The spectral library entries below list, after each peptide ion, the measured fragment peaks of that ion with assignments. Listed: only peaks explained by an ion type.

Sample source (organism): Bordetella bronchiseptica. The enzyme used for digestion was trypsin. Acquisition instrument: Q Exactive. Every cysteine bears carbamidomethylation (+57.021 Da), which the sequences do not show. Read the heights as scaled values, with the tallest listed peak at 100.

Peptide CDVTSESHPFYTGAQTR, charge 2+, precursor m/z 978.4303
110.072, 19 "immonium H"
112.088, 7 "immonium R-NH3"
175.119, 30 "y1"
276.064, 31 "b2"
347.138, 12 "a3"
375.134, 23 "b3"
633.324, 8 "y6"
796.393, 9 "y7"
888.352, 12 "a8"
916.345, 10 "b8"
1040.517, 100 "y9"
1177.574, 16 "y10"
1264.610, 18 "y11"
Confidence: near certain

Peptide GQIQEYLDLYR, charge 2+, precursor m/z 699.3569
101.071, 8 "immonium Q"
102.055, 4 "immonium E"
112.087, 3 "immonium R-NH3"
136.076, 16 "immonium Y"
158.092, 9 "a2"
169.061, 30 "b2-NH3"
175.119, 19 "y1"
186.087, 100 "b2"
230.113, 3 "int(QE-CO)"
242.150, 14 "int(QI)"
258.108, 5 "int(QE)"
299.172, 12 "b3"
321.156, 4 "y2-NH3"
338.181, 8 "y2"
371.194, 4 "int(IQE)"
451.267, 26 "y3"
566.294, 13 "y4"
679.376, 13 "y5"
842.437, 22 "y6"
953.468, 3 "y7-H2O"
971.485, 30 "y7"
1081.536, 4 "y8-H2O"
1082.523, 10 "y8-NH3"
1099.543, 23 "y8"
1212.620, 13 "y9"
Confidence: near certain